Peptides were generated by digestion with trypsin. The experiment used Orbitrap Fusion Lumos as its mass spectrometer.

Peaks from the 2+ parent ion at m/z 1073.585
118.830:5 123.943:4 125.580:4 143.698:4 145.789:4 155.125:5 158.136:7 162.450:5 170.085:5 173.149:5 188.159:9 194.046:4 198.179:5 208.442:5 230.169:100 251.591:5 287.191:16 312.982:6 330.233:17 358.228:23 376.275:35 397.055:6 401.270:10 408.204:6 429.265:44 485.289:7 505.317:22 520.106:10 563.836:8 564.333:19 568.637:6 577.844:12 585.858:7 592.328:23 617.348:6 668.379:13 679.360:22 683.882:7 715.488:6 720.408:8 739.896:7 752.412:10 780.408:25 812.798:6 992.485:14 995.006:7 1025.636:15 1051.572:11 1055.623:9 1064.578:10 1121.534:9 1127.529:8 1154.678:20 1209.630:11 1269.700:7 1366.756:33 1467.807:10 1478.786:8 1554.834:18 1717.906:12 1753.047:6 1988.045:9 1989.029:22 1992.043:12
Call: (+229.16)-GAAYSTPDEK(+229.16)YEK(+229.16)
Confidence in the match: secure, 99%
Mods: a TMT 6/10/11-plex tag on the N-terminus, a TMT 6/10/11-plex tag on K10 and a TMT 6/10/11-plex tag on K13
Backbone bonds with an ion: 12 of 12
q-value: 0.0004
Observed mass: 2145.155 Da
Marked peaks:
mz,ion
230.169,whole tag
287.191,b1
330.233,a2
358.228,b2
376.275,y1
401.270,a3
429.265,b3
505.317,y2
564.333,a4
592.328,b4
668.379,y3
679.360,b5
683.882,y7²⁺
739.896,b10²⁺
752.412,a6
780.408,b6
992.485,b8
1025.636,y4
1064.578,parent-H2O²⁺
1121.534,b9
1154.678,y5
1269.700,y6
1366.756,y7
1467.807,y8
1478.786,b10
1554.834,y9
1717.906,y10